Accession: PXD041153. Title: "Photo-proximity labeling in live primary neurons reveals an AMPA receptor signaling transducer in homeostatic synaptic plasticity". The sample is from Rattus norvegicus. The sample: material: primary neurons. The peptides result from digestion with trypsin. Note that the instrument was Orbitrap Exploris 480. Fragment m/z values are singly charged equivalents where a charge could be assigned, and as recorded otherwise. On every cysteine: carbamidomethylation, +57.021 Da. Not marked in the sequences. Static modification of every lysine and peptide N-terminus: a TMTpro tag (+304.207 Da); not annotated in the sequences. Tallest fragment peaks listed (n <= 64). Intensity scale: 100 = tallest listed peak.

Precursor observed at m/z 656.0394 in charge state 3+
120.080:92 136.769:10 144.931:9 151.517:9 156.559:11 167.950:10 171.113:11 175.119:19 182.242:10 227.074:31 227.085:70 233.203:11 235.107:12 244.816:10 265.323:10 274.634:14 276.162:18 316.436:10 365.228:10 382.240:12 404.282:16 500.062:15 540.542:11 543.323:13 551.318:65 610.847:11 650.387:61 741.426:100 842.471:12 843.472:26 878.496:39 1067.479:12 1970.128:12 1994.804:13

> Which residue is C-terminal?
The residue is arginine (R).

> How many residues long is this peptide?
The peptide is 15 residues long.

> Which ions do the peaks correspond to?
120.08 F immonium | 171.11 LG internal | 175.12 y1 | 276.16 y2 | 404.28 b1 | 543.32 y5 | 551.32 b2 | 650.39 b3 | 741.43 y7 | 842.47 y8 | 878.50 b5

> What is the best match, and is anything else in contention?
  VM(ox)VLDFVTPTPLGTR: 0.99